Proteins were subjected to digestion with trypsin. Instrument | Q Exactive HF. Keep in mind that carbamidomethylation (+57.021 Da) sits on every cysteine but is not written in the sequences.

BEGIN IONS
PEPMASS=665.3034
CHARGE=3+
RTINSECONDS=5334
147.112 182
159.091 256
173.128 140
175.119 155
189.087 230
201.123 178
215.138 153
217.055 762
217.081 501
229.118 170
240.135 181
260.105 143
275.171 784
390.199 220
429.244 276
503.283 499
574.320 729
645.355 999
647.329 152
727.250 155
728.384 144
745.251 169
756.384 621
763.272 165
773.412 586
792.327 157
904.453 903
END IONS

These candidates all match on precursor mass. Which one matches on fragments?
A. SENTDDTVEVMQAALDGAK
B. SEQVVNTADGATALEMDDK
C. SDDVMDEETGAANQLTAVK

Answer: A, SENTDDTVEVMQAALDGAK.

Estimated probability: 0.99
Peak annotations:
* 147.112 = y1
* 189.087 = a2
* 201.123 = y2-17
* 217.081 = b2
* 229.118 = int. VE
* 260.105 = int. MQ
* 275.171 = y3
* 390.199 = y4
* 503.283 = y5
* 574.320 = y6
* 645.355 = y7
* 756.384 = y8-17
* 763.272 = b7
* 773.412 = y8
* 904.453 = y9